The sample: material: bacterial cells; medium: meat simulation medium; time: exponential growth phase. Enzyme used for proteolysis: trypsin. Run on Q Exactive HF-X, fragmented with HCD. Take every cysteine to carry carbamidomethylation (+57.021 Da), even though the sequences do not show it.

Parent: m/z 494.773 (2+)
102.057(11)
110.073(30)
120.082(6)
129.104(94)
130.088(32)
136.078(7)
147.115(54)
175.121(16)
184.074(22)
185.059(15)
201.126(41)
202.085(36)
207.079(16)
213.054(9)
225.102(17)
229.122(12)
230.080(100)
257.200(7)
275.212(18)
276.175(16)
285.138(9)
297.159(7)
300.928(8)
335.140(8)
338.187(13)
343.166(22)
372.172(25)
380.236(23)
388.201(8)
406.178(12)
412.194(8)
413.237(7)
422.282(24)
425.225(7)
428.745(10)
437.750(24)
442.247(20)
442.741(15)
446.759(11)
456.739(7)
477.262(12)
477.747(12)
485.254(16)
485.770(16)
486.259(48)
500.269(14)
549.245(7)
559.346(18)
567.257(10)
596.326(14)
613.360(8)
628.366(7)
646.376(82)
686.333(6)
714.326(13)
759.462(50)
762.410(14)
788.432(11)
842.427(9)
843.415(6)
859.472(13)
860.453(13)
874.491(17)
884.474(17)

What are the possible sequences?
LDHSNFKK
Probability correct: 0.95

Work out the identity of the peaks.
129.104 y1-H2O, 147.115 y1, 486.259 parent-NH3 2+, 201.126 a2, 130.088 y1-NH3, 110.073 imm. H, 422.282 y3, 275.212 y2, 485.770 parent-H2O 2+, 338.187 a3, 714.326 b6, 229.122 b2, 567.257 b5, 842.427 b7, 549.245 b5-H2O, 257.200 y2-H2O, 120.082 imm. F, 686.333 a6

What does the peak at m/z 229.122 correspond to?
That's b2 at m/z 229.122, in other words the first 2 residues (LD), charge 1+.

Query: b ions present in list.
b2, b5, b6 and b7.